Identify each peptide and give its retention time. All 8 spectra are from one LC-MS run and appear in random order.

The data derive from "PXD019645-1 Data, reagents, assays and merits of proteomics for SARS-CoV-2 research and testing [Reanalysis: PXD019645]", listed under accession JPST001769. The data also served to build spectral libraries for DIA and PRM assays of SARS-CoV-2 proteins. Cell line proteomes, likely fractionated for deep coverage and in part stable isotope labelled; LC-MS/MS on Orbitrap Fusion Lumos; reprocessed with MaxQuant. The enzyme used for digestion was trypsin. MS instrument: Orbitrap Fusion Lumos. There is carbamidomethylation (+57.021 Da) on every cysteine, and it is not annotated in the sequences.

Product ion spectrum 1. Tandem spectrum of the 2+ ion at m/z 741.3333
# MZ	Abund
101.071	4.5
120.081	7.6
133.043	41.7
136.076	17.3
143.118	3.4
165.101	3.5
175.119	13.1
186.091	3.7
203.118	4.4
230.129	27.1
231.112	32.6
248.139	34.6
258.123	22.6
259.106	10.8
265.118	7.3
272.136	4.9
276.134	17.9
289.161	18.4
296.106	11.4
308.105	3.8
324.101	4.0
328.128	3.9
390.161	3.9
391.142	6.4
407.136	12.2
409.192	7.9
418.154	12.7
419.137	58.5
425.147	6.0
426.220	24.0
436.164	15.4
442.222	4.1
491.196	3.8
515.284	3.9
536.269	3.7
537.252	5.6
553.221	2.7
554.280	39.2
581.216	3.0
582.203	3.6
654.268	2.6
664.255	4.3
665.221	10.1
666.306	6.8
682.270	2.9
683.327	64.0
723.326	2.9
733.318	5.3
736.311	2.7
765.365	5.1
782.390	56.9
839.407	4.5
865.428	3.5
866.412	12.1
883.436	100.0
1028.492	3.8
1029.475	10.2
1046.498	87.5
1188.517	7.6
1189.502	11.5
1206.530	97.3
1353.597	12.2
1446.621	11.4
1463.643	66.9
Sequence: QFCYTVEQHNR
Reliability: 0.99
Peak identities: [(101.07, "a1"), (120.08, "immonium F"), (133.04, "immonium C(cam)"), (136.08, "immonium Y"), (175.12, "y1"), (248.14, "a2"), (258.12, "b2-H2O"), (259.11, "b2-NH3"), (265.12, "int YT"), (272.14, "y2-NH3"), (276.13, "b2"), (289.16, "y2"), (296.11, "int CY-CO"), (308.11, "int FC"), (324.10, "int CY"), (407.14, "int CYT-H2O"), (409.19, "y3-NH3"), (418.15, "b3-H2O"), (419.14, "b3-NH3"), (425.15, "int CYT"), (426.22, "y3"), (436.16, "b3"), (442.22, "y7^2"), (536.27, "y4-H2O"), (537.25, "y4-NH3"), (554.28, "y4"), (581.22, "b4-H2O"), (582.20, "b4-NH3"), (682.27, "b5-H2O"), (683.33, "y5"), (765.37, "y6-NH3"), (782.39, "y6"), (865.43, "y7-H2O"), (866.41, "y7-NH3"), (883.44, "y7"), (1028.49, "y8-H2O"), (1029.48, "y8-NH3"), (1046.50, "y8"), (1188.52, "y9-H2O"), (1189.50, "y9-NH3"), (1206.53, "y9"), (1353.60, "y10")]
tR = 5.1 min

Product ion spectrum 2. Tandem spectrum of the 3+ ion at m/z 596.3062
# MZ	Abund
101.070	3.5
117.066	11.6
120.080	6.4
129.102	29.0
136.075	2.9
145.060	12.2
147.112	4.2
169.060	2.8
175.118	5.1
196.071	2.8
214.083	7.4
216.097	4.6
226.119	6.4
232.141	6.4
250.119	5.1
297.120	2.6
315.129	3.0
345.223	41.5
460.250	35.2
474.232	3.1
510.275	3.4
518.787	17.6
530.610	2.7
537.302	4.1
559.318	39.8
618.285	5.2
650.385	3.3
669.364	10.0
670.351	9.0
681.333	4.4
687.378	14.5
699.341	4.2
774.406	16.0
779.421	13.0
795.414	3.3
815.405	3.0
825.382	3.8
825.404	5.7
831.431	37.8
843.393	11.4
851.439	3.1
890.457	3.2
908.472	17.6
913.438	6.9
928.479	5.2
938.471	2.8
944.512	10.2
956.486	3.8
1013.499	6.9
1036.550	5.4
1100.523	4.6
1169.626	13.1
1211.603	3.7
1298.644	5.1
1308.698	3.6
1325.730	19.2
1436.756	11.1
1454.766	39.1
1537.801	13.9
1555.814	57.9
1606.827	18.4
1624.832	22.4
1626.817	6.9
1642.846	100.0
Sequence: GSSTERPQLGSQVDLGR
Reliability: 0.99
Peak identities: [(101.07, "immonium Q"), (117.07, "a2"), (145.06, "b2"), (175.12, "y1"), (214.08, "b3-H2O"), (216.10, "int SQ"), (226.12, "int PQ"), (232.14, "y2"), (315.13, "b4-H2O"), (345.22, "y3"), (460.25, "y4"), (474.23, "int STER"), (559.32, "y5"), (618.29, "b6"), (669.36, "y6-H2O"), (670.35, "y6-NH3"), (687.38, "y6"), (774.41, "y7"), (825.38, "b8-H2O"), (831.43, "y8"), (843.39, "b8"), (938.47, "b9-H2O"), (944.51, "y9"), (1013.50, "b10"), (1100.52, "b11"), (1169.63, "y11"), (1308.70, "y12-NH3"), (1325.73, "y12"), (1436.76, "y13-H2O"), (1454.77, "y13"), (1537.80, "y14-H2O"), (1555.81, "y14"), (1624.83, "y15-H2O"), (1642.85, "y15")]
tR = 6.8 min

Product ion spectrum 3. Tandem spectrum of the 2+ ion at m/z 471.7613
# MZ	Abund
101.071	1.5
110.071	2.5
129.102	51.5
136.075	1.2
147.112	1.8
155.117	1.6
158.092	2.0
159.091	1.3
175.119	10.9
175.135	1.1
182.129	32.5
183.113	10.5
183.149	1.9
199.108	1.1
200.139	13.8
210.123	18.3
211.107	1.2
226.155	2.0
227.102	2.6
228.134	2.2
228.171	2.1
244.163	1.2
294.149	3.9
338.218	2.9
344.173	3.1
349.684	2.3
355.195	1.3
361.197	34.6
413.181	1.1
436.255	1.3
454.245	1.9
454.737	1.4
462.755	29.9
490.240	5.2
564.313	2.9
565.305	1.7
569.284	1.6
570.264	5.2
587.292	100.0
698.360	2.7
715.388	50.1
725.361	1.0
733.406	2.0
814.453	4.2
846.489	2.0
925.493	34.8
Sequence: QVKPEWR
Reliability: 0.99
Peak identities: [(101.07, "a1"), (158.09, "y1-NH3"), (159.09, "immonium W"), (175.12, "y1"), (199.11, "int PE-CO"), (200.14, "a2"), (210.12, "b2-H2O"), (211.11, "b2-NH3"), (226.16, "int KP"), (227.10, "int PE"), (228.13, "b2"), (228.17, "int VK"), (294.15, "y4^2"), (338.22, "b3-H2O"), (344.17, "y2-NH3"), (349.68, "y5-NH3^2"), (355.20, "int KPE"), (361.20, "y2"), (413.18, "int PEW"), (436.26, "b4-NH3"), (462.76, "precursor-H2O^2"), (490.24, "y3"), (564.31, "b5-H2O"), (569.28, "y4-H2O"), (570.26, "y4-NH3"), (587.29, "y4"), (698.36, "y5-NH3"), (715.39, "y5"), (814.45, "y6")]
tR = 3.7 min

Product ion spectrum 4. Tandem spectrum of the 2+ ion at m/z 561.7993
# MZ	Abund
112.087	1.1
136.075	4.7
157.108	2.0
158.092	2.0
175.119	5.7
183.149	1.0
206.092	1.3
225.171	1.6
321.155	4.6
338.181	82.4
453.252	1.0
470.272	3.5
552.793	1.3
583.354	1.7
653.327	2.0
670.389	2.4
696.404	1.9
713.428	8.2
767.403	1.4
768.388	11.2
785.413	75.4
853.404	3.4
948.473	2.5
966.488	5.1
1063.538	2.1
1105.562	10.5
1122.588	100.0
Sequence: RLAELSDYR
Reliability: 0.99
Peak identities: [(112.09, "immonium R-NH3"), (136.08, "immonium Y"), (157.11, "y1-H2O"), (158.09, "y1-NH3"), (175.12, "y1"), (321.16, "y2-NH3"), (338.18, "y2"), (470.27, "b4"), (552.79, "precursor-H2O^2"), (583.35, "b5"), (653.33, "y5"), (670.39, "b6"), (767.40, "b7-H2O"), (768.39, "b7-NH3"), (785.41, "b7"), (853.40, "y7"), (948.47, "b8"), (966.49, "y8"), (1122.59, "precursor")]
tR = 5.9 min

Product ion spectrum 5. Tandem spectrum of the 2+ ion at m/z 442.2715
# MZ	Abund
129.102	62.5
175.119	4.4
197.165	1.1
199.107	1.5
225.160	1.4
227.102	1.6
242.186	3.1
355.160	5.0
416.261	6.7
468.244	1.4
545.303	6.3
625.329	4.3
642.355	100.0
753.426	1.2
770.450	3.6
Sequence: LKPEQIR
Reliability: 0.99
Peak identities: [(175.12, "y1"), (199.11, "int PE-CO"), (225.16, "b2-NH3"), (227.10, "int PE"), (242.19, "b2"), (355.16, "int PEQ"), (416.26, "y3"), (468.24, "int PEQI"), (545.30, "y4"), (625.33, "y5-NH3"), (642.36, "y5"), (753.43, "y6-NH3"), (770.45, "y6")]
tR = 3.3 min

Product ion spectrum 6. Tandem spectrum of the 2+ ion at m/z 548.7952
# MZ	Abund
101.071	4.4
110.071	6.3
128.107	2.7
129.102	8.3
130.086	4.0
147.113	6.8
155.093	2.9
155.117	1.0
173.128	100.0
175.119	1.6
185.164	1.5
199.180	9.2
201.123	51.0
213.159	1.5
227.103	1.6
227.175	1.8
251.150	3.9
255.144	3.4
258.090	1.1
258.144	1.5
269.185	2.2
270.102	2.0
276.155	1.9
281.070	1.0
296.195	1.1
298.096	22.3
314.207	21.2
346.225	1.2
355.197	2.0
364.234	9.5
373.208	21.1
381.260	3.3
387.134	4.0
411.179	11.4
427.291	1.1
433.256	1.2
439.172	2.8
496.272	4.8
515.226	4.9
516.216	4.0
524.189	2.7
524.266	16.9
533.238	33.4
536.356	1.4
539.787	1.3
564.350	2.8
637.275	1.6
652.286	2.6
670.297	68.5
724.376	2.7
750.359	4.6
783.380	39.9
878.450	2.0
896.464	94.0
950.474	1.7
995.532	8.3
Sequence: TVLIHCPEK
Reliability: 0.99
Peak identities: [(110.07, "immonium H"), (129.10, "y1-H2O"), (130.09, "y1-NH3"), (147.11, "y1"), (173.13, "a2"), (185.16, "int VL-CO"), (199.18, "int LI-CO"), (201.12, "b2"), (213.16, "int VL"), (227.10, "int PE"), (227.18, "int LI"), (251.15, "int IH"), (258.09, "int CP"), (258.14, "y2-H2O"), (270.10, "int HC-CO"), (276.16, "y2"), (296.20, "b3-H2O"), (298.10, "int HC"), (314.21, "b3"), (355.20, "y3-H2O"), (364.23, "int LIH"), (373.21, "y3"), (387.13, "int CPE"), (411.18, "int IHC"), (427.29, "b4"), (515.23, "y4-H2O"), (516.22, "y4-NH3"), (524.19, "int HCPE"), (524.27, "int LIHC"), (533.24, "y4"), (536.36, "a5"), (539.79, "precursor-H2O^2"), (564.35, "b5"), (652.29, "y5-H2O"), (670.30, "y5"), (724.38, "b6"), (783.38, "y6"), (878.45, "y7-H2O"), (896.46, "y7"), (950.47, "b8"), (995.53, "y8")]
tR = 4.6 min

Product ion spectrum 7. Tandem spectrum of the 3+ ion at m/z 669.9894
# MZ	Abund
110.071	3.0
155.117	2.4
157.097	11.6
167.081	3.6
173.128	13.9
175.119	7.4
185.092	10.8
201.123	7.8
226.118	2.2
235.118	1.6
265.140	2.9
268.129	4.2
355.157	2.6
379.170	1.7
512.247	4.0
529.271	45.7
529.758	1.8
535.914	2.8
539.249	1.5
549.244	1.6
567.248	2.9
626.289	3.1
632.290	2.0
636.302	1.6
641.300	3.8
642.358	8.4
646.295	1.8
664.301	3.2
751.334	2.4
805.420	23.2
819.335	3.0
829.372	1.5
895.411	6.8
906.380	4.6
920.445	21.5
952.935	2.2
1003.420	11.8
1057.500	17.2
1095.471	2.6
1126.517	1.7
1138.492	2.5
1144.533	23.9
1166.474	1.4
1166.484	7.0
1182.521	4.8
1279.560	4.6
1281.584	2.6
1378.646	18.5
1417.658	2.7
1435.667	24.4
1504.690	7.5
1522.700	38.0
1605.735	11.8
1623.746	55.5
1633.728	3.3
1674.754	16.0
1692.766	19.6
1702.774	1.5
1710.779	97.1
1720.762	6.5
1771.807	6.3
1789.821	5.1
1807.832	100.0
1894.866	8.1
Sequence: LSPSTSGPHSHDYLPQER
Reliability: 0.99
Peak identities: [(110.07, "immonium H"), (157.10, "int SP-CO"), (167.08, "int SP-H2O"), (173.13, "a2"), (175.12, "y1"), (185.09, "int SP"), (201.12, "b2"), (226.12, "int PQ"), (235.12, "int PH"), (265.14, "y4^2"), (379.17, "int SGPH"), (512.25, "y4-NH3"), (529.27, "y4"), (632.29, "y10-H2O^2"), (641.30, "y10^2"), (642.36, "y5"), (805.42, "y6"), (895.41, "y16-H2O^2"), (920.45, "y7"), (1057.50, "y8"), (1126.52, "y9-H2O"), (1144.53, "y9"), (1281.58, "y10"), (1378.65, "y11"), (1417.66, "y12-H2O"), (1435.67, "y12"), (1504.69, "y13-H2O"), (1522.70, "y13"), (1605.74, "y14-H2O"), (1623.75, "y14"), (1692.77, "y15-H2O"), (1710.78, "y15"), (1789.82, "y16-H2O"), (1807.83, "y16"), (1894.87, "y17")]
tR = 5.3 min

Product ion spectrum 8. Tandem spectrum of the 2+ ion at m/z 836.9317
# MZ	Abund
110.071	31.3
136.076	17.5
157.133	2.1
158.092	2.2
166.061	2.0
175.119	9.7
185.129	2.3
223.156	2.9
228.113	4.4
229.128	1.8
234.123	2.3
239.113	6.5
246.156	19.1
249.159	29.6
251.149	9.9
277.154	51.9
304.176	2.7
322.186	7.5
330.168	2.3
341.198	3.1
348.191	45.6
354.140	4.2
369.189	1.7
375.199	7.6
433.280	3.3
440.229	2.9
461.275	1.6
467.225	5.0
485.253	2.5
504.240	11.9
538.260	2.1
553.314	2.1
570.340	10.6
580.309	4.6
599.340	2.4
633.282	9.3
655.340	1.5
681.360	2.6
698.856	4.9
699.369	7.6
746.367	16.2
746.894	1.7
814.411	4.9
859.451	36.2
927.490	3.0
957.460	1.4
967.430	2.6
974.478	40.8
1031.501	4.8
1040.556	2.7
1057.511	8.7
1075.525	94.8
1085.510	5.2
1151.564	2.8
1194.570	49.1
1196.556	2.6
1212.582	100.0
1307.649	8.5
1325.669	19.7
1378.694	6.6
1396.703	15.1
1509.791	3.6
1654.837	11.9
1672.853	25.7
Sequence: YLALHTDLLEEEAR
Reliability: 0.99
Peak identities: [(110.07, "immonium H"), (136.08, "immonium Y"), (157.13, "int LA-CO"), (158.09, "y1-NH3"), (175.12, "y1"), (185.13, "int LA"), (223.16, "int LH-CO"), (229.13, "y2-NH3"), (239.11, "int HT"), (246.16, "y2"), (249.16, "a2"), (251.15, "int LH"), (277.15, "b2"), (322.19, "int ALH"), (330.17, "int TDL"), (348.19, "b3"), (354.14, "int HTD"), (375.20, "y3"), (433.28, "a4"), (461.28, "b4"), (467.23, "int LHTD"), (504.24, "y4"), (633.28, "y5"), (698.86, "y12^2"), (746.37, "y6"), (814.41, "b7"), (859.45, "y7"), (927.49, "b8"), (957.46, "y8-NH3"), (974.48, "y8"), (1057.51, "y9-H2O"), (1075.53, "y9"), (1194.57, "y10-H2O"), (1212.58, "y10"), (1307.65, "y11-H2O"), (1325.67, "y11"), (1378.69, "y12-H2O"), (1396.70, "y12"), (1509.79, "y13"), (1672.85, "precursor")]
tR = 10.9 min